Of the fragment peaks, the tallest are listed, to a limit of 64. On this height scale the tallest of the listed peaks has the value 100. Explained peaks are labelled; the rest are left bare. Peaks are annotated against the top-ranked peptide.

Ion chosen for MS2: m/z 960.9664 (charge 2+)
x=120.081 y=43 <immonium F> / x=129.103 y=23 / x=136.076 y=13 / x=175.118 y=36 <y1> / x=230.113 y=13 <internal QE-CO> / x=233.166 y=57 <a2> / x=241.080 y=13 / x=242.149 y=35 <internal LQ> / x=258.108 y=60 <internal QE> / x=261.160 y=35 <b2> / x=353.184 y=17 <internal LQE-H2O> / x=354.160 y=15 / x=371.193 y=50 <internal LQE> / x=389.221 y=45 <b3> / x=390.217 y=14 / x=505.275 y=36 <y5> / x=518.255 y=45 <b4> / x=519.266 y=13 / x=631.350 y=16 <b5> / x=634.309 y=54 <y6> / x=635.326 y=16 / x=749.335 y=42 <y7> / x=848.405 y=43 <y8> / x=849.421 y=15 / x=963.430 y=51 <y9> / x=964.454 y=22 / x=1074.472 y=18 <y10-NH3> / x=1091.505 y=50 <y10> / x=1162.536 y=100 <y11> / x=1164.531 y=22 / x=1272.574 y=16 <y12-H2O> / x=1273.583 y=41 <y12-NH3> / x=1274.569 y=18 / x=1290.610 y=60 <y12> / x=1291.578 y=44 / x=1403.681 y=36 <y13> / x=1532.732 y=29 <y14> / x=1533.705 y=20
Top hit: FLQELQAQDVDEGTTAR (99%)
Cleavages seen: 12 of 16
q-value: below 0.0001
Measured neutral mass: 1919.918 Da
Order not shown by the fragments: F1-L2, G13-A16

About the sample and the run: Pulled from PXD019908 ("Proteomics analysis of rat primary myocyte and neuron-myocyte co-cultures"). Source species: Rattus norvegicus. Cleavage enzyme: trypsin. Instrument for these spectra: Q Exactive.